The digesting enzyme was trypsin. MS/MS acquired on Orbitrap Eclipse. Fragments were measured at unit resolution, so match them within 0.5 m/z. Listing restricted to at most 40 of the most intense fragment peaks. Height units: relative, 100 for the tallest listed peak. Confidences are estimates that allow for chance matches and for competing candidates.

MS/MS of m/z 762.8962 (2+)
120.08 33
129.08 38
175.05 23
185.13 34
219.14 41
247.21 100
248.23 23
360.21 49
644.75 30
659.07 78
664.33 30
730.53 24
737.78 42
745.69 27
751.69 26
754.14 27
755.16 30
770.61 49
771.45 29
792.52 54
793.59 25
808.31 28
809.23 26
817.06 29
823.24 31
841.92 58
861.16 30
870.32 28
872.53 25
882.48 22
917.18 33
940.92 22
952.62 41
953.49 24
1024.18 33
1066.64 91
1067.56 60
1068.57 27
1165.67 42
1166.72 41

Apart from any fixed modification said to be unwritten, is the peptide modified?
Yes. Modification(s): carbamidomethylation on C6.

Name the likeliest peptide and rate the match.
VFLVNC[+57.0215]GATTTVSR (confidence 99%)

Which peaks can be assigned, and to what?
120.08 is Imm-F, 175.05 is y1, 219.14 is a2, 247.21 is b2, 360.21 is b3, 664.33 is y6, 754.14 is parent-H2O++, 792.52 is y8, 793.59 is y8 isotope, 952.62 is y9, 953.49 is y9 isotope, 1066.64 is y10, 1067.56 is y10 isotope, 1165.67 is y11

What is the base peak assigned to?
You are looking at b2 at m/z 247.21, which corresponds to the first 2 residues (VF), charge 1+.

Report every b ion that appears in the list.
b2 and b3.